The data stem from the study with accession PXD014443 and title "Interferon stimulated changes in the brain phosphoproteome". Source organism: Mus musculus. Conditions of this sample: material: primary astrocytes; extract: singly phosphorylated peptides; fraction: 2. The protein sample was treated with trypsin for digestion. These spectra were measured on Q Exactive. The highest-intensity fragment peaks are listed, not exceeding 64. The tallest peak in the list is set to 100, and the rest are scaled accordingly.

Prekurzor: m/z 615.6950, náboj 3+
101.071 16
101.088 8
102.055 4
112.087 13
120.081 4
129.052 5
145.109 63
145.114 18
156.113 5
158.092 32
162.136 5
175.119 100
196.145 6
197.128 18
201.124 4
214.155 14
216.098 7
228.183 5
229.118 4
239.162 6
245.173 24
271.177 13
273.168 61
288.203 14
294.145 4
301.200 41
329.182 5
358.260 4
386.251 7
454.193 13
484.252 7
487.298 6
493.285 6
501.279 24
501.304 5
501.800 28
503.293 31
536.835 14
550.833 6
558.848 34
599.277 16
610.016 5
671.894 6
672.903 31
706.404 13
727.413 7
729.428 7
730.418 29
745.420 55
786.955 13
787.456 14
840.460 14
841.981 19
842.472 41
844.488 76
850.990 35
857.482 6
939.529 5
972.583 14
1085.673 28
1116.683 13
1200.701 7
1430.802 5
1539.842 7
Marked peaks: 175.119 -> y1 +R; 288.203 -> y2 +L; 503.293 -> y4 +SQ; 745.420 -> y6 +EL; 844.488 -> y7 +V; 1116.683 -> y8 +K[iTRAQ4plex]; 558.848 -> y8++; 672.903 -> y10++ +DL; 730.418 -> y11++ +D; 786.955 -> y12++ +L; 273.168 -> b1 +[iTRAQ4plex]-Q; 386.251 -> b2 +L; 501.279 -> b3 +D; 550.833 -> b7++; 671.894 -> b9++ +EL; 158.092 -> y1-NH3; 271.177 -> y2-NH3; 727.413 -> y6-H2O; 484.252 -> b3-NH3; 599.277 -> b4-NH3; 706.404 -> b10-H2O++; 245.173 -> a1; 358.260 -> a2; 610.016 -> precursor-NH3+++; 201.124 -> internal LS; 216.098 -> internal SQ; 229.118 -> internal LD; 329.182 -> internal LSQ; 101.071 -> imm. Q; 102.055 -> imm. E; 112.087 -> imm. R-NH3; 145.109 -> cleaved tag; 787.456 -> y12++ iso1
Proposed sequence: [iTRAQ4plex]-QLDDLK[iTRAQ4plex]VELSQLR (99%)
Mods: an iTRAQ 4-plex tag on the N-terminus and an iTRAQ 4-plex tag on K6
Matched intensity: 65%
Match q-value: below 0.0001
Protein match: Large ribosomal subunit protein uL29 (Rpl35, Q6ZWV7)
Location: 20-32
Observed mass: 1844.063 Da
Residues the ladder does not order: D4-L5, E8-L9, S10-Q11